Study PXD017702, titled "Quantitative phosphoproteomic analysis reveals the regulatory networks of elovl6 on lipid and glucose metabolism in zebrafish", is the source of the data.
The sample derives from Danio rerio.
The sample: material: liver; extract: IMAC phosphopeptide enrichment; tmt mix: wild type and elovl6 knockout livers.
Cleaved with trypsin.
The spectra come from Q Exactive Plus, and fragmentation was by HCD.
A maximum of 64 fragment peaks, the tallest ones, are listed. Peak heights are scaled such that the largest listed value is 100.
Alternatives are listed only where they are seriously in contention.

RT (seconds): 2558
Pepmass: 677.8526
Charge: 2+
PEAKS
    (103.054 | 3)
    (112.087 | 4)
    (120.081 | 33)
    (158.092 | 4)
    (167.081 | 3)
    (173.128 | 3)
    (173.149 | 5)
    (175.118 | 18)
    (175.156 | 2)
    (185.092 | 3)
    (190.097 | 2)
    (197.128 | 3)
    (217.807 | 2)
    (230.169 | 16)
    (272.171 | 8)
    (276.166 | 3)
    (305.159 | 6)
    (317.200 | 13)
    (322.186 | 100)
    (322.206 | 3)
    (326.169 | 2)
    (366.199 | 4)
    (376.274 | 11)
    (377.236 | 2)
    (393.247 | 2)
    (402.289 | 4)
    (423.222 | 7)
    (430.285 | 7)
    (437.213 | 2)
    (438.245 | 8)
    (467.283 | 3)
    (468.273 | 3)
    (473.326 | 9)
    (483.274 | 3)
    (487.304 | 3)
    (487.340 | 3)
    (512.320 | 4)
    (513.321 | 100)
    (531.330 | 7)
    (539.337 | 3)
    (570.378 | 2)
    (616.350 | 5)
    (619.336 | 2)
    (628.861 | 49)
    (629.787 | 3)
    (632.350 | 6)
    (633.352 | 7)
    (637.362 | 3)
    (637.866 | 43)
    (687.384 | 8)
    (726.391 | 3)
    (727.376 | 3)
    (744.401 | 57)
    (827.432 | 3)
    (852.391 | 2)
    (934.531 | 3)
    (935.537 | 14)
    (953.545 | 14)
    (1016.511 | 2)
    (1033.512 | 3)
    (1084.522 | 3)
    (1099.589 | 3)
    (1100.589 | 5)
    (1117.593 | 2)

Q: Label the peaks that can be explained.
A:
175.118,y1
322.186,y2
437.213,y3
744.401,y6
317.200,b1
430.285,b2
1033.512,b7
158.092,y1-NH3
305.159,y2-NH3
726.391,y6-H2O
727.376,y6-NH3
827.432,y7-H3PO4
513.321,b3-H3PO4
935.537,b7-H3PO4
402.289,a2
628.861,precursor-H3PO4^2+
326.169,int. PLD
423.222,int. PPLD
112.087,imm(R-NH3)
120.081,imm(F)
230.169,intact tag

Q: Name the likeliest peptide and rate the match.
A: (+229.16)-SIT(+79.97)PPLDFR
Probability correct: 99%

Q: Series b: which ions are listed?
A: b1, b2 and b7.

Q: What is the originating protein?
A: NACHT, LRR and PYD domains-containing protein 3 (si:ch211-201o1.1, A0AC58HIG5), residues 45 to 53.

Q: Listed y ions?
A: y1, y2, y3 and y6.